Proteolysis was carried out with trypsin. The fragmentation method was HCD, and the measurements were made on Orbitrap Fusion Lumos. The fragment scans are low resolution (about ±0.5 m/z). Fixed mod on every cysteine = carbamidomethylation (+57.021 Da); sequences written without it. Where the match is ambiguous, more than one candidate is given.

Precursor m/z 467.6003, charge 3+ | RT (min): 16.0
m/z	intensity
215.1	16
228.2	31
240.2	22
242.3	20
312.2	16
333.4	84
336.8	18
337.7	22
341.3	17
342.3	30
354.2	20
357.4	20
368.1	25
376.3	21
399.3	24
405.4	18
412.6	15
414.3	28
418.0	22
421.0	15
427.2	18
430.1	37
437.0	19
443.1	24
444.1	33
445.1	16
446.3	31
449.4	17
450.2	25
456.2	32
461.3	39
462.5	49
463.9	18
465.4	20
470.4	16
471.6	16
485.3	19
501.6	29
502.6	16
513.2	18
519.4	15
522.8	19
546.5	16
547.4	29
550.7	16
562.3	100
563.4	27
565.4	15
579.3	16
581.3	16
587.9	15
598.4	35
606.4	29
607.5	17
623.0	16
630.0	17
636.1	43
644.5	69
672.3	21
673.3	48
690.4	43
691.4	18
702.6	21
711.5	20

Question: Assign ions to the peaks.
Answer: y4 461.3, y5 562.3, y6 690.4, y11++ 644.5, y11+++ 430.1, b2 242.3, b3 341.3, b5 598.4, b6 711.5, y2-H2O 228.2, b5-NH3 581.3, y5 isotope 563.4, y6 isotope 691.4

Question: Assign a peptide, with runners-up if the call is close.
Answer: LKVQEIQTQSAR (99%)

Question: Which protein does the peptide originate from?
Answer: Intermediate filament protein ifa-1 (ifa-1, P90901), residues 304 to 315.

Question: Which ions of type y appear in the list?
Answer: y4, y5, y6 and y11.